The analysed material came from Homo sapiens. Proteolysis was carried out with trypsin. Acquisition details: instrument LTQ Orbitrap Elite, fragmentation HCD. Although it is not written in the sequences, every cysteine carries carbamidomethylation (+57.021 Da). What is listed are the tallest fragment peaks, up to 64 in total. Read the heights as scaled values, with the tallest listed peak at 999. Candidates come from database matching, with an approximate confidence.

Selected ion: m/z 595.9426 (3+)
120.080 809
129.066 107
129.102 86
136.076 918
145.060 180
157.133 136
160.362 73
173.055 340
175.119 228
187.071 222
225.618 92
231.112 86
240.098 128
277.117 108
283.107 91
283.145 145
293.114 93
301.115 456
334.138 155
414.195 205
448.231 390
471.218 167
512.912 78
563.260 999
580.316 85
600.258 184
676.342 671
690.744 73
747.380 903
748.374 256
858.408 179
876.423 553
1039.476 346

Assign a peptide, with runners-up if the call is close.
(+43.01)-EQLGEFYEALDCLR [fairly high]

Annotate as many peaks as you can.
imm F	120.080
imm Y	136.076
a1	145.060
b1	173.055
y1	175.119
internal GE	187.071
internal EF	277.117
b2-H2O	283.107
internal YE	293.114
b2	301.115
internal GEF	334.138
b3	414.195
y3	448.231
b4	471.218
y4	563.260
b5	600.258
y5	676.342
y6	747.380
y7-H2O	858.408
y7	876.423
y8	1039.476

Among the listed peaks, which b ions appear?
b1, b2, b3, b4 and b5.